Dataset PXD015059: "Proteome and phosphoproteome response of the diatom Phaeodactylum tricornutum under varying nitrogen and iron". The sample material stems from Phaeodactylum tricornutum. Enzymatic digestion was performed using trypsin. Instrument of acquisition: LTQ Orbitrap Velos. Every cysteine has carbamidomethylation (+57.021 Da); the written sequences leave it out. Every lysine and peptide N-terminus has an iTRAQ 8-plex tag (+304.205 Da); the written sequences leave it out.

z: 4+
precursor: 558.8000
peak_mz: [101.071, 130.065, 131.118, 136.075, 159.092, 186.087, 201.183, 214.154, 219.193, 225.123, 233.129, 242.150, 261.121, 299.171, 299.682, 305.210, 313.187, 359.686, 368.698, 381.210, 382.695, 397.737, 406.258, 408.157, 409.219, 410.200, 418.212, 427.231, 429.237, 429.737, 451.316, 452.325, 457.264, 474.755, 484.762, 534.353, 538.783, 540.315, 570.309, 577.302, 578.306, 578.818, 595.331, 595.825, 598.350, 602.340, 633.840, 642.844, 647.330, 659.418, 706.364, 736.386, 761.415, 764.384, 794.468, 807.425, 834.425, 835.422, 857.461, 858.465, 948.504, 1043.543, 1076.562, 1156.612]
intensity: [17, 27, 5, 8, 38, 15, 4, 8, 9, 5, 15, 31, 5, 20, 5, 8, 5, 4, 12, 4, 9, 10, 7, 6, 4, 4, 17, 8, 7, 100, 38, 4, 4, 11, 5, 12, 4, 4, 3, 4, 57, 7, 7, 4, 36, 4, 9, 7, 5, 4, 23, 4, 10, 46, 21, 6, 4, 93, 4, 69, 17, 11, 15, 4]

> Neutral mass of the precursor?
Neutral mass: 2231.171 Da; formula: (m/z − 1.00728) × 4.

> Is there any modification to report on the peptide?
Yes, as follows: oxidation on M13.

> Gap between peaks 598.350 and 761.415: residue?
Observed 163.065, residue mass 163.063, matched to tyrosine (Y).

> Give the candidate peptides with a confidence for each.
TGDWALQLGQPYM[+15.9949]K (confident, 99%)

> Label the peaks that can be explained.
imm(Q): 101.071
imm(Y): 136.075
imm(W): 159.092
internal-GQ: 186.087
internal-LQ-CO: 214.154
internal-PY-CO: 233.129
internal-LQ: 242.150
internal-PY: 261.121
internal-QLG: 299.171
y2^2+: 299.682
intact tag: 305.210
internal-ALQ: 313.187
y3^2+: 381.210
y4-CH4SO^2+: 397.737
b1: 406.258
internal-PYM[+15.9949]: 408.157
internal-QLGQ: 427.231
y4^2+: 429.737
y1: 451.316
y2-CH4SO: 534.353
y7-NH3^2+: 570.309
b3: 578.306
y7^2+: 578.818
y2: 598.350
y8^2+: 642.844
a4: 736.386
y3: 761.415
b4: 764.384
y4-CH4SO: 794.468
a5: 807.425
b5: 835.422
y4: 858.465
b6: 948.504
y6: 1043.543
b7: 1076.562

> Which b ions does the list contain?
b1, b3, b4, b5, b6 and b7.

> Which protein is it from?
Clathrin heavy chain (CHC, B7G4Y3), residues 1452 to 1465.

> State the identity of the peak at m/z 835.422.
Assignment for m/z 835.422: b5, i.e. the first 5 residues (TGDWA), charge 1+.

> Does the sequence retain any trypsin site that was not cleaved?
None present.